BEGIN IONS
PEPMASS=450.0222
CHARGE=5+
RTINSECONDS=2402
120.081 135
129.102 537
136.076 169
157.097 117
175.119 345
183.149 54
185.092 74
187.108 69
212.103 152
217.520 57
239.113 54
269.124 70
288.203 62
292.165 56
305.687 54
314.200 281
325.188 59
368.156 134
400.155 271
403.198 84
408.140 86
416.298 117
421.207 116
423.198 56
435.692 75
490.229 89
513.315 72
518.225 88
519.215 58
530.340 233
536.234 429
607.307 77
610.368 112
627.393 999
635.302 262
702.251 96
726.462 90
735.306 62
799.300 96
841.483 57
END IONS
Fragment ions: y1 = 175.119, y3 = 416.298, y4 = 530.340, y5 = 627.393, y5++ = 314.200, y6 = 726.462, y7 = 841.483, b2 = 292.165, b3 = 421.207, b4 = 536.234, b5 = 635.302, y4-NH3 = 513.315, y5-NH3 = 610.368, y5-NH3++ = 305.687, b3-H2O = 403.198, b4-H2O = 518.225, a5 = 607.307, int. SP-CO = 157.097, int. SP = 185.092, int. VS = 187.108, int. PN = 212.103, int. TH = 239.113, int. PNI = 325.188, int. YED = 408.140, int. PSTH = 423.198, imm(Y) = 136.076
Sequence: KYEDVSPSTHNM[+15.9949]DVPNIKR, 98%
Modifications: oxidation on M12 | Precursor mass error: -2.3 ppm | Cleavages seen: 10 of 18 | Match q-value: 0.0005 | Neutral mass: 2245.075 Da

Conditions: Enzyme: trypsin. MS2 spectra: HCD, acquired on Q Exactive.